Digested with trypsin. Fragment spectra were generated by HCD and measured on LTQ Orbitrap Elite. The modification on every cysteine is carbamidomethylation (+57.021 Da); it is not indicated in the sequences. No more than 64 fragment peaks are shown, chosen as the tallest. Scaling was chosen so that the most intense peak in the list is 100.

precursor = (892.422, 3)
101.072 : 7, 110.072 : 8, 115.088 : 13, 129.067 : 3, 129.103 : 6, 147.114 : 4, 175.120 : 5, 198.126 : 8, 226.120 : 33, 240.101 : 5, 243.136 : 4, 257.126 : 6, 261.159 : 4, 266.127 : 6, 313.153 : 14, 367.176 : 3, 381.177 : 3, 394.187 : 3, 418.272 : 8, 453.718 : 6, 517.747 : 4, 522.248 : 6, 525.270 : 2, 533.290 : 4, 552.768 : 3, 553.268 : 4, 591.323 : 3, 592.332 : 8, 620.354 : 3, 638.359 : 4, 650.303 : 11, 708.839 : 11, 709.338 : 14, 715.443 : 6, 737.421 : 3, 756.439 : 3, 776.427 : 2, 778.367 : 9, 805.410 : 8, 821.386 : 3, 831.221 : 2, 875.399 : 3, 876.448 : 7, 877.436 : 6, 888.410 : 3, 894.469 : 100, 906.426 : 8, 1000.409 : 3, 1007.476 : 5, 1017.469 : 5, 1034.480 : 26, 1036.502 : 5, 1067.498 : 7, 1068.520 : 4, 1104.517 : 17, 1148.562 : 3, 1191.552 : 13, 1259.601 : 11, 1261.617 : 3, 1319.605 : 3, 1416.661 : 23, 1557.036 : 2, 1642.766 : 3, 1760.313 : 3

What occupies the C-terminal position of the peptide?
Residue: lysine (K).

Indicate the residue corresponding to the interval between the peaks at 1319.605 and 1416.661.
The peaks are 97.056 apart, matching proline (P) with residue mass 97.053.

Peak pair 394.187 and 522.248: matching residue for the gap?
The spacing comes out at 128.061. That corresponds to glutamine (Q), residue mass 128.059.

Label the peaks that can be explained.
mz,ion
147.114,y1 +K
418.272,y4 +GTL
533.290,y5 +D
805.410,y8 +SNA
1007.476,y10 +SD
1104.517,y11 +P
552.768,y11(2+)
1191.552,y12 +S
1319.605,y13 +Q
1416.661,y14 +P
708.839,y14(2+)
821.386,y16(2+) +PQ
266.127,b2 +HQ
394.187,b3 +Q
522.248,b4 +Q
650.303,b5 +Q
778.367,b6 +Q
906.426,b7 +Q
453.718,b7(2+)
1034.480,b8 +Q
517.747,b8(2+)
1259.601,b10 +PQ
129.103,y1-18
1068.520,y20-18(2+)
381.177,b6-17(2+)
888.410,b7-18
1017.469,b8-17
198.126,internal QP-28
226.120,internal QP
257.126,internal QQ
313.153,internal PQS
101.072,imm Q
110.072,imm H
553.268,y11(2+) M+1
709.338,y14(2+) M+1

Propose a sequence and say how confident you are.
1. HQQQQQQQPQPQSPSDSNADGTLK | 0.99

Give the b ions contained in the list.
b2, b3, b4, b5, b6, b7, b8 and b10.

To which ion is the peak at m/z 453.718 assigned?
m/z 453.718 is identified as b7(2+), representing the first 7 residues (HQQQQQQ), charge 2+.

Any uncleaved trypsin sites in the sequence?
No site was missed.

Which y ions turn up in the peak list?
y1, y4, y5, y8, y10, y11, y12, y13, y14 and y16.